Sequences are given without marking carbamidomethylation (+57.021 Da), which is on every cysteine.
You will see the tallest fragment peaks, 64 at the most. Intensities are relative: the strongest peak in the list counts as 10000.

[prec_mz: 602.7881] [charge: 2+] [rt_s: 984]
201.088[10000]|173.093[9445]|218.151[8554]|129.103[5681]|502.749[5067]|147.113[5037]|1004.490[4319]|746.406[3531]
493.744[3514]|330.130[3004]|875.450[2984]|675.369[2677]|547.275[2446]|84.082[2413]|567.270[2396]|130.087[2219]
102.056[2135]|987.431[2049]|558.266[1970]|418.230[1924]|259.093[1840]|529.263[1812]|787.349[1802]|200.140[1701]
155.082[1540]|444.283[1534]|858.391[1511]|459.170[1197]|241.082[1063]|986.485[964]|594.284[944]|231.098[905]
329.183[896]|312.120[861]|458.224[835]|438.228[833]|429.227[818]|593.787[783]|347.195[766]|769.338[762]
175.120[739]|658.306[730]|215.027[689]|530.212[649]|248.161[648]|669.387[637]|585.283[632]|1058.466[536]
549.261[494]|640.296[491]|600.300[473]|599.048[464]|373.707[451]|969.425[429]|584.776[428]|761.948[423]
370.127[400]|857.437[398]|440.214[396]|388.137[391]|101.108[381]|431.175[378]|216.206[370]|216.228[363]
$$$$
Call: AEEEAKEAEAK (very high)
Explained intensity: 92% | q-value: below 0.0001 | Protein's organism: Ectocarpus siliculosus | Stretches of unproven order: none
Fragment ions: y1+ at 147.113, y2+ at 218.151, y3+ at 347.195, y4+ at 418.230, y5+ at 547.275, y6+ at 675.369, y7+ at 746.406, y7++ at 373.707, y8+ at 875.450, y8++ at 438.228, y9+ at 1004.490, y9++ at 502.749, y10++ at 567.270, b2+ at 201.088, b3+ at 330.130, b4+ at 459.170, b5+ at 530.212, b6+ at 658.306, b7+ at 787.349, b8+ at 858.391, b9+ at 987.431, b10+ at 1058.466, y1-H2O+ at 129.103, y1-NH3+ at 130.087, y2-H2O+ at 200.140, y3-H2O+ at 329.183, y5-H2O+ at 529.263, y8-H2O+ at 857.437, y8-H2O++ at 429.227, y9-H2O+ at 986.485, y9-H2O++ at 493.744, y10-H2O++ at 558.266, b3-H2O+ at 312.120, b6-H2O+ at 640.296, b7-H2O+ at 769.338, b9-H2O+ at 969.425, a2+ at 173.093, a4+ at 431.175, precursor-H2O++ at 593.787, internal-EE-CO at 231.098, internal-EE-H2O at 241.082, internal-EE at 259.093, internal-EEE-H2O at 370.127, internal-EEE at 388.137, internal-EEAK at 458.224, immonium K-NH3 at 84.082, immonium K at 101.108, immonium E at 102.056, precursor-H2O++ 13C at 594.284

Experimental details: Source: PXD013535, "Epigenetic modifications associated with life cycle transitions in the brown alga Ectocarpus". The sample was taken from Ectocarpus siliculosus. The study surveys histone post-translational modifications in the brown alga Ectocarpus by mass spectrometry of gel-purified histones. It combines this census with ChIP-seq and RNA-seq of sporophyte and gametophyte generations to relate histone marks to generation-biased gene expression. The deposited runs are identification runs. Experimental condition: strain: Ec32; material: histones from isolated nuclei; extract: acid-extracted histones, SDS-PAGE gel band, protease digest. For digestion, trypsin was used. The peptide ions were fragmented by HCD; the mass spectrometer was Q Exactive HF-X.